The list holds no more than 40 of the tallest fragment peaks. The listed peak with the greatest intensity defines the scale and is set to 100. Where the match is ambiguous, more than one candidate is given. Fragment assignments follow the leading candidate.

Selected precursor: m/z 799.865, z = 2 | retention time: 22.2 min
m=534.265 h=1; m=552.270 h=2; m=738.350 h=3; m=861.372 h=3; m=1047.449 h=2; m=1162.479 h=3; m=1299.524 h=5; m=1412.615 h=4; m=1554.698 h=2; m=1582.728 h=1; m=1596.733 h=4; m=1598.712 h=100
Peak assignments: y4+ at 534.27, b5+ at 552.27, b6+ at 738.35, y7+ at 861.37, y8+ at 1047.45, y9+ at 1162.48, y10+ at 1299.52, y11+ at 1412.62, precursor+ at 1598.71
Possible sequences:
* SVLHDWPDDVC[Carbamidomethyl]QK: 0.99
Mods: carbamidomethylation on C11 | Chemical formula: C69H103N19O23S | Share of listed intensity explained: 95% | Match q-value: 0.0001 | Species: Periconia digitata | Specificity: one end was not made by the enzyme

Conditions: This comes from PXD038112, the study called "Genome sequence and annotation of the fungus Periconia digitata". The sample was prepared from Periconia digitata. Recorded for this sample: strain: Y3 (CNCM I-4278); material: mycelium. The digesting enzyme was trypsin. Acquired on timsTOF Pro.